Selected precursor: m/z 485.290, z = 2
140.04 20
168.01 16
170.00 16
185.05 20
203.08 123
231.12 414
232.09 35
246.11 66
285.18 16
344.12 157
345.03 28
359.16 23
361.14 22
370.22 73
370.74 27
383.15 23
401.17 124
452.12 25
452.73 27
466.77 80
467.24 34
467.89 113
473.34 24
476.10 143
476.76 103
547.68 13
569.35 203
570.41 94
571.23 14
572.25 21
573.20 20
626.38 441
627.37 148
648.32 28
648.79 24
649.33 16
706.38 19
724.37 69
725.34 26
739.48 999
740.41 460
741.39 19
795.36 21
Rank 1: TELGPLIAR
Probability: 0.99
Matched intensity: 83%; Bond coverage: 6 of 8; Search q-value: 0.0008; Measured neutral mass: 968.565 Da
Fragment assignments: 246.11 -> y2, 359.16 -> y3, 569.35 -> y5, 626.38 -> y6, 739.48 -> y7, 370.22 -> y7^2, 231.12 -> b2, 344.12 -> b3, 401.17 -> b4, 724.37 -> b7, 795.36 -> b8, 383.15 -> b4-H2O, 706.38 -> b7-H2O, 203.08 -> a2, 476.10 -> p-H2O^2, 570.41 -> y5 13C, 627.37 -> y6 13C, 725.34 -> b7 13C, 740.41 -> y7 13C

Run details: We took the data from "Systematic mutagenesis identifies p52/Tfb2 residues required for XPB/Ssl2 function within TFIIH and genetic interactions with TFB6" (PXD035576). Sampled organism(s): Saccharomyces cerevisiae. Sample conditions: material: Rad3-protein A immunoprecipitate (TFIIH) from whole-cell extract; medium: CSM minus leucine; extract: IgG pull-down, TEV elution, trypsin digest. Digestion of the proteins employed trypsin. The peptides were measured on Orbitrap Eclipse. Fragment masses are of low resolution, good to about 0.5 m/z.